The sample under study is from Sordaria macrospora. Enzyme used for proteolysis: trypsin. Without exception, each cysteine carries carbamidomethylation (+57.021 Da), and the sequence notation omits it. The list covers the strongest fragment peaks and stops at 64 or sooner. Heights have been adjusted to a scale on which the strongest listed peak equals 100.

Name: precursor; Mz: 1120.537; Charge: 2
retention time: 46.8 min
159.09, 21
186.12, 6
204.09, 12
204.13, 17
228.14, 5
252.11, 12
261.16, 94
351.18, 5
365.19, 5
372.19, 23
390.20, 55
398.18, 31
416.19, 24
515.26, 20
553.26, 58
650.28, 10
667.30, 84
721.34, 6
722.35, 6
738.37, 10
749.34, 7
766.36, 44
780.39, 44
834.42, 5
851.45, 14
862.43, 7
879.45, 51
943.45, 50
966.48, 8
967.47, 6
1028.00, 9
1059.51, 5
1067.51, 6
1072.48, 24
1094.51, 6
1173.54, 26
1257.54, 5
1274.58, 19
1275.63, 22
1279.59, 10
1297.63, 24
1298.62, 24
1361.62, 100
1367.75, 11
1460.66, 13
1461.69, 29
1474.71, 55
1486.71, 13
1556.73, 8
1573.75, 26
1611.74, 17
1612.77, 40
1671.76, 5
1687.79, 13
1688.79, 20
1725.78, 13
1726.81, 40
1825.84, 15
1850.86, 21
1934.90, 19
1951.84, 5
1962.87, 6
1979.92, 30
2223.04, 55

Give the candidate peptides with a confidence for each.
WTQVNHLSTTEYLNYEGGK
Est. probability: 0.99

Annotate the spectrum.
{"186.12": "y2-H2O", "204.13": "y2", "228.14": "internal-QV", "252.11": "internal-NH", "261.16": "y3", "351.18": "internal-VNH", "365.19": "internal-NHL", "372.19": "y4-H2O", "390.20": "y4", "398.18": "b3-H2O", "416.19": "b3", "515.26": "b4", "553.26": "y5", "650.28": "y6-NH3", "667.30": "y6", "738.37": "a6", "749.34": "b6-NH3", "766.36": "b6", "780.39": "y7", "851.45": "a7", "862.43": "b7-NH3", "879.45": "b7", "943.45": "y8", "966.48": "b8", "1067.51": "b9", "1072.48": "y9", "1173.54": "y10", "1257.54": "y11-NH3", "1274.58": "y11", "1279.59": "b11-H2O", "1297.63": "b11", "1361.62": "y12", "1460.66": "b12", "1474.71": "y13", "1556.73": "b13-NH3", "1573.75": "b13", "1611.74": "y14", "1687.79": "b14", "1688.79": "b14+i", "1725.78": "y15", "1850.86": "b15", "1934.90": "y17-H2O", "1962.87": "b16-NH3", "1979.92": "b16"}

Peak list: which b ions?
b3, b4, b6, b7, b8, b9, b11, b12, b13, b14, b15 and b16.